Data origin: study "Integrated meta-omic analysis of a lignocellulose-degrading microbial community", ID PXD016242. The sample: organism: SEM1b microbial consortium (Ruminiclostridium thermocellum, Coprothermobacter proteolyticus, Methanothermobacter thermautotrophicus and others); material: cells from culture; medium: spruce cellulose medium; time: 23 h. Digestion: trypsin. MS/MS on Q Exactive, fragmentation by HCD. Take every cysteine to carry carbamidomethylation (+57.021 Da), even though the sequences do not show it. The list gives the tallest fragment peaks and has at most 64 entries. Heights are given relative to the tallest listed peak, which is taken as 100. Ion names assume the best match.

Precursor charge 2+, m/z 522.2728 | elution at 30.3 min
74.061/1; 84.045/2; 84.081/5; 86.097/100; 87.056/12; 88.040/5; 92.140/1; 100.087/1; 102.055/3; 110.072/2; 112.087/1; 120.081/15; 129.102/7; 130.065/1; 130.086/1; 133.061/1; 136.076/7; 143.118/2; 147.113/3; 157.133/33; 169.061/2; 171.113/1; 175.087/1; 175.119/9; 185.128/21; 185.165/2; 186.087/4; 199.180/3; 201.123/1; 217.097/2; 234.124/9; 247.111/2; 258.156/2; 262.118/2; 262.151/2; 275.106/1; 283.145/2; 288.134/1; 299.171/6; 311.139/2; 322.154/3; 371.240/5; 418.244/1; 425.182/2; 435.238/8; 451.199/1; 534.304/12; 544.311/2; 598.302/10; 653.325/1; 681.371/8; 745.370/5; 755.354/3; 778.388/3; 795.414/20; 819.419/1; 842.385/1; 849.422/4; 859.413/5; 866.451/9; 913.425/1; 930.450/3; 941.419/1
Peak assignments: 86.097 Imm-L/I, 87.056 Imm-N, 112.087 Imm-R-17, 120.081 Imm-F, 136.076 Imm-Y, 157.133 a2, 175.119 y1, 185.128 b2, 186.087 int AN, 234.124 int NF-28, 258.156 y2-64, 262.118 int NF, 283.145 int FY-28, 299.171 b3, 311.139 int FY, 322.154 y2, 371.240 y3-64, 425.182 int NFY, 435.238 y3, 534.304 y4-64, 598.302 y4, 681.371 y5-64, 745.370 y5, 795.414 y6-64, 842.385 y6-17, 859.413 y6, 866.451 y7-64, 913.425 y7-17, 930.450 y7
Peptide candidates:
#1 LANFYLM[Oxidation]R | 99%
PTMs: oxidation on M7
Calculated monoisotopic mass: 1042.5270 Da
Source protein: Heme biosynthesis (NirJ-2) family protein (COPRO5265_1094, B5Y9F8)
Observed mass: 1042.531 Da